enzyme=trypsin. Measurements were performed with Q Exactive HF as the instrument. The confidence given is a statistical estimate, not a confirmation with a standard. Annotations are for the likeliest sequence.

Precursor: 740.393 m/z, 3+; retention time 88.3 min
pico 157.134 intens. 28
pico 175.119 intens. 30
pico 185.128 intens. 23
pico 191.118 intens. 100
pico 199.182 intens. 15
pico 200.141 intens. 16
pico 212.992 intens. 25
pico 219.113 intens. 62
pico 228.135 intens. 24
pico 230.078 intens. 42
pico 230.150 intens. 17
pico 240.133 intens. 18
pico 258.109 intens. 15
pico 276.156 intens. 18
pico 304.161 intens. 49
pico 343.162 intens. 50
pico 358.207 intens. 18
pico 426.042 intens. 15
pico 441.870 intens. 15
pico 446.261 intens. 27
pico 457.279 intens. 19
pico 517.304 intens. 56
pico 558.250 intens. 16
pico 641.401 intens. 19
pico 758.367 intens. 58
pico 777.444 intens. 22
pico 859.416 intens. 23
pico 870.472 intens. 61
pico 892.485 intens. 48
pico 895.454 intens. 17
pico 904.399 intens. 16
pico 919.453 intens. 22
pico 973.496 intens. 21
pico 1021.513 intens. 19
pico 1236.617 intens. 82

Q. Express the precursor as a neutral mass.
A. 2218.157 Da [(m/z − 1.00728) × 3].

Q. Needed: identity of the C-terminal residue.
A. K (lysine).

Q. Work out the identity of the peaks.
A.
y12 1236.617
b8 870.472
y5 517.304
int IND 343.162
y8 892.485
y4 446.261
y7 777.444
y9 1021.513
b6 641.401
b4 457.279
y2 276.156
b3 358.207
b2 230.150

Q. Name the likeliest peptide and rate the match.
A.
1) TKQVAINDIGSAEDFLAAVEK (confidence 0.99)

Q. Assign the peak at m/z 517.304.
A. m/z 517.304 is identified as y5, representing the last 5 residues (AAVEK), charge 1+.

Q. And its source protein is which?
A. Small ribosomal subunit protein bS1 (rpsA, A0A147FBD4, Microbacterium testaceum), residues 10 to 30; number of other genes with the same peptide: 2.

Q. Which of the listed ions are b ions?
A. b2, b3, b4, b6 and b8.

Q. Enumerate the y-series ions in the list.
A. y2, y4, y5, y7, y8, y9 and y12.